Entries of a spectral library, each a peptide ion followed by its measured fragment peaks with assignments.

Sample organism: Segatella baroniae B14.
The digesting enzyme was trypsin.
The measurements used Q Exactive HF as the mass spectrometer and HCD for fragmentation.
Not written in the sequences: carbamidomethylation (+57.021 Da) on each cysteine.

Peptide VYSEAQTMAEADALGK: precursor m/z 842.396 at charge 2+
  129.102: 0.18 (y1-H2O)
  136.076: 0.88 (immonium Y)
  147.112: 0.12 (y1)
  200.102: 0.11 (internal-AQ)
  204.134: 0.41 (y2)
  217.081: 0.27 (internal-SE)
  235.144: 0.98 (a2)
  251.102: 0.15 (internal-YS)
  263.138: 0.53 (b2)
  288.118: 0.25 (internal-SEA)
  296.105: 0.12
  299.171: 0.11
  305.181: 0.14
  317.218: 0.21 (y3)
  324.102: 0.10
  332.160: 0.16 (b3-H2O)
  350.170: 0.24 (b3)
  362.134: 0.13 (internal-YSE-H2O)
  380.145: 0.11 (internal-YSE)
  388.254: 0.31 (y4)
  395.137: 0.16
  451.177: 0.18
  461.202: 0.15 (b4-H2O)
  503.284: 0.22 (y5)
  509.177: 0.11
  532.237: 0.11 (b5-H2O)
  574.320: 0.36 (y6)
  605.233: 0.11
  616.318: 0.16
  622.264: 0.14
  703.364: 0.37 (y7)
  774.398: 0.72 (y8)
  905.440: 0.72 (y9)
  1006.485: 1.00 (y10)
  1116.532: 0.11 (y11-H2O)
  1117.520: 0.33 (y11-NH3)
  1134.543: 0.48 (y11)
  1205.581: 0.62 (y12)
  1334.627: 0.19 (y13)
  1421.656: 0.57 (y14)
Confidence in the match: 99%

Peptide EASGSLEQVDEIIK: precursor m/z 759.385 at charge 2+
  130.086: 0.13 (y1-NH3)
  147.113: 0.25 (y1)
  155.081: 0.16
  173.092: 0.37 (a2)
  175.119: 0.16
  183.076: 0.18 (b2-H2O)
  201.087: 0.19 (b2)
  214.082: 0.13 (internal-SGS-H2O)
  226.118: 0.17
  232.092: 0.15 (internal-SGS)
  252.097: 0.11
  260.196: 0.24 (y2)
  270.108: 0.17 (b3-H2O)
  309.119: 0.11
  327.129: 0.12 (b4-H2O)
  327.167: 0.11
  373.280: 0.13 (y3)
  396.150: 0.40
  414.161: 0.24 (b5-H2O)
  502.323: 0.22 (y4)
  509.234: 0.15
  594.300: 0.14
  617.350: 0.41 (y5)
  714.328: 0.11
  716.418: 0.37 (y6)
  723.342: 0.11
  748.434: 1.00
  827.447: 0.22 (y7-NH3)
  844.476: 0.48 (y7)
  876.493: 0.45
  955.510: 0.14 (y8-H2O)
  973.519: 0.77 (y8)
  989.576: 0.27
  1083.452: 0.11
  1086.603: 0.39 (y9)
  1103.620: 0.28
  1173.634: 0.17 (y10)
  1204.667: 0.26
  1230.656: 0.19 (y11)
  1317.690: 0.20 (y12)
Confidence in the match: 99%